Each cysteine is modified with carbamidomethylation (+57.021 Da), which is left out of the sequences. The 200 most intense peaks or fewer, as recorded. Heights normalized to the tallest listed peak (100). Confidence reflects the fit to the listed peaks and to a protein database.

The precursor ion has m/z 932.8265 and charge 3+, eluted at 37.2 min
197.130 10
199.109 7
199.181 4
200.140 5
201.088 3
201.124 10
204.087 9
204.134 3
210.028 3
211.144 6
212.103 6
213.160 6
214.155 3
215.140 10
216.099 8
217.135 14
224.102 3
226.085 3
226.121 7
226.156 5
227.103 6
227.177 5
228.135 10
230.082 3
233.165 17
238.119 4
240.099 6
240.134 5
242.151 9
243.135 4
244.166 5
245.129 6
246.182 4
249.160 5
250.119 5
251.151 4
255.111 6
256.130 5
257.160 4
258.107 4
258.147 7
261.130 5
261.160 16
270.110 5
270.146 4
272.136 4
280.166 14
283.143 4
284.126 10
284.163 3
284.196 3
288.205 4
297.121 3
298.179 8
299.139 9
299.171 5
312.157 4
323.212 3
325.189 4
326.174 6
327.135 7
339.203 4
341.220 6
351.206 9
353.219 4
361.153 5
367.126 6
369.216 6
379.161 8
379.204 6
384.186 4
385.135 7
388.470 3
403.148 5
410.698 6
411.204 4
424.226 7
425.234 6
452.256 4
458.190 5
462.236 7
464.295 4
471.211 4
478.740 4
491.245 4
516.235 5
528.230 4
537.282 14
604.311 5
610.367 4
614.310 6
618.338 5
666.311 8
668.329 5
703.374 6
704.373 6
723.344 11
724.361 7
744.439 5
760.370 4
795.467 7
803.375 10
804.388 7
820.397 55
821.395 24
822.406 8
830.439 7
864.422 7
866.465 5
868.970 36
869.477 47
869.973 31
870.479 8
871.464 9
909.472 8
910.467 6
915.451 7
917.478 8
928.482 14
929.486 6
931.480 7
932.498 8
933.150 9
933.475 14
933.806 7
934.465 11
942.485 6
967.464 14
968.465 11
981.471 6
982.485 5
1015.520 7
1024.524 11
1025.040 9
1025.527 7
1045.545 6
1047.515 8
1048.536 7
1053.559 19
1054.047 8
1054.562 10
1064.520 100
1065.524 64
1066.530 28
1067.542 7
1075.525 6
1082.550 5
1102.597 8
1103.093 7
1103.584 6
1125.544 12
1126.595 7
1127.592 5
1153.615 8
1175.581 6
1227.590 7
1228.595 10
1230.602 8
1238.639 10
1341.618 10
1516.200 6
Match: LGPTLQGKPVTVYTNYPFPGETFNR [0.90]
PTMs: none; Formula: C130H194N32O37; Theoretical neutral mass: 2795.4283 Da; Share of listed intensity explained: 34%; Cleavages seen: 12 of 24; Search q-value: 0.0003; Source protein: Glycogen debranching enzyme (AGL, A0A286X9E0); Species: Cavia porcellus; Measured neutral mass: 2795.458 Da
Assignments: 1064.520 -> y9 | 1065.524 -> y9 isotope | 820.397 -> y7 | 1066.530 -> y9 2nd isotope | 821.395 -> y7 isotope | 967.464 -> y8 | 537.282 -> y4 | 280.166 -> int PVT-H2O | 968.465 -> y8 isotope | 723.344 -> y6 | 1341.618 -> y11 | 284.126 -> int PGE | 803.375 -> y13(2+) | 1228.595 -> y10 isotope | 351.206 -> b4-H2O | 822.406 -> y7 2nd isotope | 298.179 -> int PVT | 666.311 -> y5 | 379.161 -> int YTN | 1227.590 -> y10 | 795.467 -> b8 | 1067.542 -> y9 3rd isotope | 341.220 -> a4 | 369.216 -> b4 | 410.698 -> y7(2+) | 256.130 -> int GPT | 361.153 -> int YTN-H2O | 299.171 -> int LQG | 464.295 -> b5-H2O | 238.119 -> int GPT-H2O | 272.136 -> y2-NH3 | 610.367 -> b6

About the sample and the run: Species listed for the study: Rattus norvegicus and Cavia porcellus. Experimental condition: run type: fraction series; material: cochlea (whole tissue); health: healthy; extract: SDS-PAGE in-gel trypsin digest; fraction: gel slice 2. Protease for the digest: trypsin. MS/MS on Q Exactive, fragmentation by HCD.